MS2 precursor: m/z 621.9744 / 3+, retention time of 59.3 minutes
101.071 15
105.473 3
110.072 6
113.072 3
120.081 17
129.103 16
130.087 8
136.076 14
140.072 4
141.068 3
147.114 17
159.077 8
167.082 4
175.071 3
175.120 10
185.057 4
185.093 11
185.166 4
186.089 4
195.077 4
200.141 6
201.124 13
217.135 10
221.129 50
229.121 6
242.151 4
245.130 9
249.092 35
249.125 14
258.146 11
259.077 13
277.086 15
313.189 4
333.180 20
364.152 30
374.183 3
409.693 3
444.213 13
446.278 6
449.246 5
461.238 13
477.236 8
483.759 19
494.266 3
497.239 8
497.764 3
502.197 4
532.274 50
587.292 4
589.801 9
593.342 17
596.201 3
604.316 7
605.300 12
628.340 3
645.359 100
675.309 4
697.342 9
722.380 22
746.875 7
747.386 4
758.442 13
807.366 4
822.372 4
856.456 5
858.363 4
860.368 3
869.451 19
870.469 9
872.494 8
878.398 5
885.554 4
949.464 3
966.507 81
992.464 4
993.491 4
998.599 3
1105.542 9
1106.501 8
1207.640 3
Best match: TFDLQSDANNILAQGEK (almost certain)
Modifications: none
Elemental formula: C79H126N22O30
Monoisotopic mass: 1862.9010 Da
Cleavages seen: 13 of 16
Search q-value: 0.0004
Protein match: Mitochondrial import receptor subunit TOM22 (TOM22, P49334)
Location: 129-145
Measured neutral mass: 1862.901 Da
Residues whose order the peaks leave open: T1-F2, S6-D7, G15-E16
Interpreted peaks: imm(Q) at 101.071, imm(F) at 120.081, y_1-18 at 129.103, y_1-17 at 130.087, y_1 at 147.114, int AN at 186.089, int DL-28 at 201.124, a_2 at 221.129, int DL at 229.121, int LQ at 242.151, b_2 at 249.125, y_2-18 at 258.146, int LAQ at 313.189, y_3 at 333.180, b_3 at 364.152, y_4-17 at 444.213, a_4 at 449.246, y_4 at 461.238, b_4 at 477.236, y_5 at 532.274, b_5-18 at 587.292, b_5 at 605.300, y_6-17 at 628.340, y_6 at 645.359, b_6-17 at 675.309, y_7 at 758.442, b_7 at 807.366, b_8-18 at 860.368, y_8 at 872.494, b_8 at 878.398, b_10 at 1106.501
Probably co-isolated: M(ox)EPFEFTLGR (2+), giving y_1 at 175.120, b_2 at 277.086, y_4 at 446.278, y_5 at 593.342, y_7 at 869.451, y_8 at 966.507

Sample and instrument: Sample organism: Saccharomyces cerevisiae. Recorded for this sample: material: mitochondria; genotype: wild type; method: Orbitrap Exploris 480, DDA positive mode. Digestion of the proteins employed trypsin. Spectra were acquired by HCD fragmentation.